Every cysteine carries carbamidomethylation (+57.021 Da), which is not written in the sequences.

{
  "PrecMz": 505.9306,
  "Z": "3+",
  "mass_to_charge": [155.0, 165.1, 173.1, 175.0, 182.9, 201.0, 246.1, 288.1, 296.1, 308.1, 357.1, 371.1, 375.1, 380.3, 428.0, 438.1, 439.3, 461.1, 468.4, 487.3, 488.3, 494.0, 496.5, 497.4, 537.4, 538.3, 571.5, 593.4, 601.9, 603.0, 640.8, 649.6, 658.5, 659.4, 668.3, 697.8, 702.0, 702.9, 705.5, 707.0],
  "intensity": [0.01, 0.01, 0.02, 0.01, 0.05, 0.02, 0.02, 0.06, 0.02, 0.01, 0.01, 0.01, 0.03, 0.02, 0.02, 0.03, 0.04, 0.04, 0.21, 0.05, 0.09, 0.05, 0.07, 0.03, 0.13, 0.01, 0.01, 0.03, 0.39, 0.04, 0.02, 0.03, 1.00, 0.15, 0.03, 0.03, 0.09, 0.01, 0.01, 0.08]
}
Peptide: [+42.0106]-ASLENSLREVEAR
Conf.: 0.80
Assignments:
  201.0 b2
  296.1 b3-H2O
  375.1 y3
  468.4 y12^3
  537.4 y9^2
  601.9 y10^2
  658.5 y11^2
  702.0 y12^2

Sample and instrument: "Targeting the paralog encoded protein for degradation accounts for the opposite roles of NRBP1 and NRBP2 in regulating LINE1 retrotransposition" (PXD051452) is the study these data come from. The biological material was derived from Homo sapiens. Experimental condition: strain: MCF-7; material: cells; extract: immunoprecipitate, in-gel trypsin digest. The sample was digested using trypsin. Expect fragment mass errors of up to 0.5 m/z.